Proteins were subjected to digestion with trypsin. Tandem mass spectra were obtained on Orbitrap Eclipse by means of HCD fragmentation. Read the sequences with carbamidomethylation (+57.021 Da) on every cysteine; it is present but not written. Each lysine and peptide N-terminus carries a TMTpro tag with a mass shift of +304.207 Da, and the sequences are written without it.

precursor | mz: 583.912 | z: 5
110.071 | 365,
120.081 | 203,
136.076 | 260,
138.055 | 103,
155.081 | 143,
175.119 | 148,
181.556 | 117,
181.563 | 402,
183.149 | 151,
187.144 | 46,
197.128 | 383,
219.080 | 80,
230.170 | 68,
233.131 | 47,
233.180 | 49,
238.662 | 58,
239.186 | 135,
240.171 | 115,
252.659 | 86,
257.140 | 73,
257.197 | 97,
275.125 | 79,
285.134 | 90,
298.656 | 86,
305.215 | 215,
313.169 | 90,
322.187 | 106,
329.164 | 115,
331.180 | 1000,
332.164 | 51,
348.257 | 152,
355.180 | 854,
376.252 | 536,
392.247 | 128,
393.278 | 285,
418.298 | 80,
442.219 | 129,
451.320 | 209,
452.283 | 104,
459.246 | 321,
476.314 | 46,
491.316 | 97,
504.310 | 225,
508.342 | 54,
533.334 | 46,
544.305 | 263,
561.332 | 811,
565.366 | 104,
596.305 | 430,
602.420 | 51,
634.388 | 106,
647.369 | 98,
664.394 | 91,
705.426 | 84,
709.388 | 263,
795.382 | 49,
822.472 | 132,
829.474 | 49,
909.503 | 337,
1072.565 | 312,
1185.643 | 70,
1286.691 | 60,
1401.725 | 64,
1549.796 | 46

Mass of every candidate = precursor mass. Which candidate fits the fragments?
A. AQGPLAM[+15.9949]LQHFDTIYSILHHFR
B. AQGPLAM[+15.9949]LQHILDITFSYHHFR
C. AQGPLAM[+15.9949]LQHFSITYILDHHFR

Option A, AQGPLAM[+15.9949]LQHFDTIYSILHHFR. b and y ions matched to peaks: 15 for A, 8 for B and 10 for C.

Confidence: 98%
Annotated peaks: 110.071 imm H, 120.081 imm F, 136.076 imm Y, 155.081 int(GP), 175.119 y1, 219.080 int(AM[+15.9949]), 257.140 int(HF-CO), 275.125 int(HH), 285.134 int(HF), 298.656 y4^2, 305.215 tag ion, 322.187 y2, 332.164 int(LAM[+15.9949]), 348.257 a1, 376.252 b1, 442.219 y3-NH3, 459.246 y3, 476.314 a2, 504.310 b2, 533.334 a3, 544.305 b3-NH3, 561.332 b3, 596.305 y4, 709.388 y5, 822.472 y6, 909.503 y7, 1072.565 y8, 1185.643 y9, 1286.691 y10, 1401.725 y11